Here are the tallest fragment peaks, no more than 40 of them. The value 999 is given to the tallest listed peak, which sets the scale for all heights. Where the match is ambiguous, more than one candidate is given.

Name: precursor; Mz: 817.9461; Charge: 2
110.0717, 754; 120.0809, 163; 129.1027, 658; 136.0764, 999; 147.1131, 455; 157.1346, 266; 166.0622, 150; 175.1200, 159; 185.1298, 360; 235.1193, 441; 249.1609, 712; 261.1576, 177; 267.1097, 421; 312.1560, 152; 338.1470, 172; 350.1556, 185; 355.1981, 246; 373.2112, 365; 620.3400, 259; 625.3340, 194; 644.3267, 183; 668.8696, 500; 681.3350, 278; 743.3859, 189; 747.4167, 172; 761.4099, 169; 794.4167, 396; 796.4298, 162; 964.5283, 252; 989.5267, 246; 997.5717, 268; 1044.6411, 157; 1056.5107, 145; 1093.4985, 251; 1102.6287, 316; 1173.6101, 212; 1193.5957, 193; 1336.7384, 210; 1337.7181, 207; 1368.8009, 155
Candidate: HEAVASILAVGVDPEK
Match confidence: 0.90
Modified residues: none
Elemental formula: C72H119N19O24
Calculated monoisotopic mass: 1633.8675 Da
Mass error: +6.2 ppm
Bond coverage: 5 of 15
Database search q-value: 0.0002
Protein match: Tryptophan--tRNA ligase, mitochondrial (MSW1, P04803)
Location: 97-112
Protein's organism: Saccharomyces cerevisiae
Stretches of unproven order: H1-E2, V4-V10, G11-D13, P14-E15
Annotated peaks:
110.0717, 754 (H immonium); 120.0809, 163 (?); 129.1027, 658 (y1-H2O); 136.0764, 999 (?); 147.1131, 455 (y1); 157.1346, 266 (?); 166.0622, 150 (?); 175.1200, 159 (?); 185.1298, 360 (?); 235.1193, 441 (?); 249.1609, 712 (?); 261.1576, 177 (?); 267.1097, 421 (b2); 312.1560, 152 (int(VDP)); 338.1470, 172 (b3); 350.1556, 185 (?); 355.1981, 246 (y3-H2O); 373.2112, 365 (y3); 620.3400, 259 (?); 625.3340, 194 (?); 644.3267, 183 (y6); 668.8696, 500 (?); 681.3350, 278 (?); 743.3859, 189 (?); 747.4167, 172 (?); 761.4099, 169 (?); 794.4167, 396 (?); 796.4298, 162 (y8-H2O); 964.5283, 252 (?); 989.5267, 246 (?); 997.5717, 268 (?); 1044.6411, 157 (?); 1056.5107, 145 (?); 1093.4985, 251 (?); 1102.6287, 316 (?); 1173.6101, 212 (?); 1193.5957, 193 (?); 1336.7384, 210 (?); 1337.7181, 207 (?); 1368.8009, 155 (?)

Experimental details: The specimen is from Saccharomyces cerevisiae. Sample details: material: mitochondria; genotype: fmp40 deletion; method: Orbitrap Exploris 480, DDA positive mode. The proteins had been digested by trypsin. Tandem mass spectra were obtained by HCD.